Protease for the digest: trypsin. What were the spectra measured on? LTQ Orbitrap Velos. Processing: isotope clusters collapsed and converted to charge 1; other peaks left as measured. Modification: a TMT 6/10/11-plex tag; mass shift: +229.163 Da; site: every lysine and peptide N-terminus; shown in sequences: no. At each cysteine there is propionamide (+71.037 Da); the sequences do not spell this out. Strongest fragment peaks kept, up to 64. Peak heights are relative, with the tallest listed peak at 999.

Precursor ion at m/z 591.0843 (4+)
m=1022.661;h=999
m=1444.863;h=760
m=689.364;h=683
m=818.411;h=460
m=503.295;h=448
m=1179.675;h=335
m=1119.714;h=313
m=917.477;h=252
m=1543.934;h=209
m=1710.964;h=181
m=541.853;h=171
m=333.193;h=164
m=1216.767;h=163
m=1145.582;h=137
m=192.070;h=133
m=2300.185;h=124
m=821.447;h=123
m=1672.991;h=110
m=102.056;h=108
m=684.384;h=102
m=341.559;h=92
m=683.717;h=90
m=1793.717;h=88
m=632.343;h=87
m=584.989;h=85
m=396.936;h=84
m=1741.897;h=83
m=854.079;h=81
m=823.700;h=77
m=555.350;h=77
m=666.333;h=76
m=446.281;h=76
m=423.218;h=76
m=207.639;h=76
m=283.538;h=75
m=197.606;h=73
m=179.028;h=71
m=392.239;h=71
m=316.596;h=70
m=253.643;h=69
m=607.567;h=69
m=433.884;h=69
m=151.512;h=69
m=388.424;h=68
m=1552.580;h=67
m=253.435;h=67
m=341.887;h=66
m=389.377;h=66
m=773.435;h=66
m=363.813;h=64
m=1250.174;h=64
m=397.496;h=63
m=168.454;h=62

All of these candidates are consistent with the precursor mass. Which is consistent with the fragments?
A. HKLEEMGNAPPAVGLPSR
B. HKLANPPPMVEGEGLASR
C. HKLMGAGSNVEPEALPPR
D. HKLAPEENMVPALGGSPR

HKLANPPPMVEGEGLASR, listed as B. A count of matched b and y ions gives 0 for A, 14 for B, 0 for C and 0 for D.

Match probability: 99%
Peak identities:
* 333.19 = y3
* 446.28 = y4
* 503.30 = y5
* 632.34 = y6
* 689.36 = y7
* 818.41 = y8
* 917.48 = y9
* 1145.58 = y11
* 1022.66 = b5
* 341.56 = b5+++
* 1119.71 = b6
* 1216.77 = b7
* 1444.86 = b9
* 1543.93 = b10
* 1672.99 = b11
* 102.06 = Imm-E